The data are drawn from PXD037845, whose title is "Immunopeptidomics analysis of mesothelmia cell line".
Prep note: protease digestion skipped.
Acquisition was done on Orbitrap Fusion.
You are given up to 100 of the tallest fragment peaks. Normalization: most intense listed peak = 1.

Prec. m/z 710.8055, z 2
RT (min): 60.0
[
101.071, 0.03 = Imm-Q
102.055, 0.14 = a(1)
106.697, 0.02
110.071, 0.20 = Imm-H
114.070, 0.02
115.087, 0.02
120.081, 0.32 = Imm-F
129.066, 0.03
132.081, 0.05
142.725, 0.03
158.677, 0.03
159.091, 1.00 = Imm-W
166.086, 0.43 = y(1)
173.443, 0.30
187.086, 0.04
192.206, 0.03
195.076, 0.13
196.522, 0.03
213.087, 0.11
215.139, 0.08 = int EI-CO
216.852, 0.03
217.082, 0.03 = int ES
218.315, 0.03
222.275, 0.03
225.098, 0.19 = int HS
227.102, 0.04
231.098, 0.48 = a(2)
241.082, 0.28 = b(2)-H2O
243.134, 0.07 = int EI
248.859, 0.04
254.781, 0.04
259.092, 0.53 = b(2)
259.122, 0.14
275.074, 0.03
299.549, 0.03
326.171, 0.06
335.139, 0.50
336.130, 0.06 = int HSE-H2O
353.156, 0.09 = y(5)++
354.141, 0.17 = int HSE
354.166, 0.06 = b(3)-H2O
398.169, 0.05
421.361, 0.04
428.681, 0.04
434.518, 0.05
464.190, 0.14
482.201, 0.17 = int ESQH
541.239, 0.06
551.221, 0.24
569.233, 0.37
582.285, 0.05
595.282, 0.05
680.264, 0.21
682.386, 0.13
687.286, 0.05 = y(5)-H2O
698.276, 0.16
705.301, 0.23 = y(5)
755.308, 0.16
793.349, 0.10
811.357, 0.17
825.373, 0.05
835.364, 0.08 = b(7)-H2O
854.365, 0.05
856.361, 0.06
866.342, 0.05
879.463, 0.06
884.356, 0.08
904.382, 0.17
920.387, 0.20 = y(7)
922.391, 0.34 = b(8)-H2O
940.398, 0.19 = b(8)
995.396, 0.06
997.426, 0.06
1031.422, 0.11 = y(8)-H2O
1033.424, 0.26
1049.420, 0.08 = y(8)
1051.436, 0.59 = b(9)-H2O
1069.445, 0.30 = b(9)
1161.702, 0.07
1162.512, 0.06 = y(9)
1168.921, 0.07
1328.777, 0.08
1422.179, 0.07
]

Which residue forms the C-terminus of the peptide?
Phenylalanine, written F.

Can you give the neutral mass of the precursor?
1419.596 Da; that is (m/z − 1.00728) times 2.

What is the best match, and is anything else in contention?
EEIESQHSEWF
Match confidence: high, 99%